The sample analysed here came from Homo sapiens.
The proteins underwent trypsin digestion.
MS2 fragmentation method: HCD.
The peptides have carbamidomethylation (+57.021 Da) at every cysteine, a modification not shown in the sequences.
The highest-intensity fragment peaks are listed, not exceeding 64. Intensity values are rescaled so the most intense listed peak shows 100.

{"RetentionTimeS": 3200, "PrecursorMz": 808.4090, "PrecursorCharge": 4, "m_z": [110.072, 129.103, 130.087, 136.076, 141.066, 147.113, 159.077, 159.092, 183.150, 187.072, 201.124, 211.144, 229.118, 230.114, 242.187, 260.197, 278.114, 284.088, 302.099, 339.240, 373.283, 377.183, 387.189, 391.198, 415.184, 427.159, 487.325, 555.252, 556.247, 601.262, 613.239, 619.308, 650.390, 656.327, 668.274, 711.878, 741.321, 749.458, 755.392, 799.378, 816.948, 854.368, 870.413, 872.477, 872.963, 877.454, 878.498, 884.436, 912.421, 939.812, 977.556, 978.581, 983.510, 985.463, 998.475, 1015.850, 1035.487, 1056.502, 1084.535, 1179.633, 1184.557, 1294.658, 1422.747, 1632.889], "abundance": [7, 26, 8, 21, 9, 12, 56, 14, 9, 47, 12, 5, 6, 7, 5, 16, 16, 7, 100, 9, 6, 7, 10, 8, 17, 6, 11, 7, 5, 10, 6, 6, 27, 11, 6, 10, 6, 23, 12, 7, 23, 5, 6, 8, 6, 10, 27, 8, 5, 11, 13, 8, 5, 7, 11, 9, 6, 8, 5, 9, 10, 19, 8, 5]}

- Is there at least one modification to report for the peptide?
  None.

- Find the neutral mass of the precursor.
  3229.607 Da; that is (m/z − 1.00728) times 4.

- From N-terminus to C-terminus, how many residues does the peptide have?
  Residues: 28.

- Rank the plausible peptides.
  #1 DADLWSSHDKMLAQPLKDSDVEVYNIIK 0.99

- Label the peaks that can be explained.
  y1+	147.11
y2+	260.20
y3+	373.28
y4+	487.33
y5+	650.39
y6+	749.46
y7+	878.50
y10+	1179.63
y11+	1294.66
y12+	1422.75
y12++	711.88
y14+	1632.89
y14++	816.95
y23+++	877.45
b2+	187.07
b3+	302.10
b4+	415.18
b5+	601.26
y1-H2O+	129.10
y1-NH3+	130.09
y2-H2O+	242.19
b3-H2O+	284.09
a2+	159.08
a4+	387.19
internal PL-CO	183.15
internal DL-CO	201.12
internal PL	211.14
internal DL	229.12
internal YN	278.11
internal PLK	339.24
internal VYN	377.18
internal YNI	391.20
internal SSHD	427.16
internal PLKDSD	656.33
H immonium	110.07
Y immonium	136.08
W immonium	159.09

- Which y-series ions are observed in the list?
  y1, y2, y3, y4, y5, y6, y7, y10, y11, y12, y14 and y23.

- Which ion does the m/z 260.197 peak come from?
  The identity of the m/z 260.197 peak is y2+: the last 2 residues (IK), charge 1+.